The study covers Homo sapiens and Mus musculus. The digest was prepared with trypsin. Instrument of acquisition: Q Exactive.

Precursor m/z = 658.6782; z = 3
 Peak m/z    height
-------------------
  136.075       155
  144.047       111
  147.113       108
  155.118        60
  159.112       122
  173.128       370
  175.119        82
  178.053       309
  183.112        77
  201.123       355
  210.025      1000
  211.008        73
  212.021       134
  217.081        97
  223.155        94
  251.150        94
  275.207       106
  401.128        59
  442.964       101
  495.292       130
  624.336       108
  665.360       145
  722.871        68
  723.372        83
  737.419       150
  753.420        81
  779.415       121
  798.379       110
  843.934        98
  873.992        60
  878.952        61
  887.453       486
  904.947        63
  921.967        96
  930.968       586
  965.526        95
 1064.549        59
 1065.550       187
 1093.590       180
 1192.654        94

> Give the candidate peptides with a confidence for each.
LSSELN[Deamidated]HVQEVLEGYKK
Match probability: 0.99

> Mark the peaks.
147.113	y1
275.207	y2
495.292	y4
624.336	y5
737.419	y6
965.526	y8
1093.590	y9
1192.654	y10
665.360	y11^2
722.871	y12^2
779.415	y13^2
843.934	y14^2
887.453	y15^2
930.968	y16^2
201.123	b2
921.967	y16-18^2
183.112	b2-18
173.128	a2
217.081	internal SE
136.075	imm. Y
723.372	y12^2 iso1

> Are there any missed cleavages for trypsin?
No cut occurred after K16, so the count is 1.